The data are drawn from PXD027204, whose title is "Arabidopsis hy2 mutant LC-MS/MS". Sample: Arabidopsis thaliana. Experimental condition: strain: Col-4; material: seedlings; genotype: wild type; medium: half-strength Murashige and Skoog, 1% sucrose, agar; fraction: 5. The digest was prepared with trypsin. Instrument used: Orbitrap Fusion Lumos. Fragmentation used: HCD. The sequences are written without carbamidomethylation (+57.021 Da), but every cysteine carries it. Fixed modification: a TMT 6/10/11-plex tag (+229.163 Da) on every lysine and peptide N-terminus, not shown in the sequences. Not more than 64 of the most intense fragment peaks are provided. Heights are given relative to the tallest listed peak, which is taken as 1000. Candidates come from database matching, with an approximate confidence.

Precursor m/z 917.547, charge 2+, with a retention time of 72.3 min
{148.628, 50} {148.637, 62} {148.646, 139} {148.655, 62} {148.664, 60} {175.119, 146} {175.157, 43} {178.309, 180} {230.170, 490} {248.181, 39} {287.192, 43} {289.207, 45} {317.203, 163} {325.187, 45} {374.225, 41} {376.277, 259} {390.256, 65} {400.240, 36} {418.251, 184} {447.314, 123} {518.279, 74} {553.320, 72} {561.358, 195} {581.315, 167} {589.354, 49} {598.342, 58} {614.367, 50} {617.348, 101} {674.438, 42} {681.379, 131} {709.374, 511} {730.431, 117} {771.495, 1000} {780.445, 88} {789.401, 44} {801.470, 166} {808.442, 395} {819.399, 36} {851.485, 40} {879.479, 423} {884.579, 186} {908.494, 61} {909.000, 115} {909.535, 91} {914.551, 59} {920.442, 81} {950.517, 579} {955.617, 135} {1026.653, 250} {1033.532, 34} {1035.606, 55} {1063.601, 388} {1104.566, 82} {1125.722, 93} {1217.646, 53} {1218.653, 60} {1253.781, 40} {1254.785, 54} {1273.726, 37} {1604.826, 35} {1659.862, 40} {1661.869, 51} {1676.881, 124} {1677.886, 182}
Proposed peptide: STYQVAALPLNAK 0.99
Modified residues: only the fixed ones | Formula: C78[13C]8H142N18[15N]2O23 | Measured neutral mass: 1833.079 Da | Order not shown by the fragments: none
Labelled peaks: y1 = 376.28, y2 = 447.31, y3 = 561.36, y4 = 674.44, y5 = 771.50, y6 = 884.58, y7 = 955.62, y8 = 1026.65, y9 = 1125.72, y10 = 1253.78, b1 = 317.20, b2 = 418.25, b3 = 581.32, b4 = 709.37, b5 = 808.44, b6 = 879.48, b7 = 950.52, b8 = 1063.60, b2-H2O = 400.24, a1 = 289.21, a2 = 390.26, a3 = 553.32, a4 = 681.38, a5 = 780.45, a6 = 851.49, a8 = 1035.61, internal-PLN = 325.19, tag ion = 230.17, y10 13C = 1254.79
Probable second peptide in the scan: GSGSVLALTSANLSGDR [z=2] - y1 = 175.12, b2 = 374.23, b4 = 518.28, b5 = 617.35, b6 = 730.43, b7 = 801.47, y8 = 819.40, b8 = 914.55, y9 = 920.44, y10 = 1033.53, y11 = 1104.57, y12 = 1217.65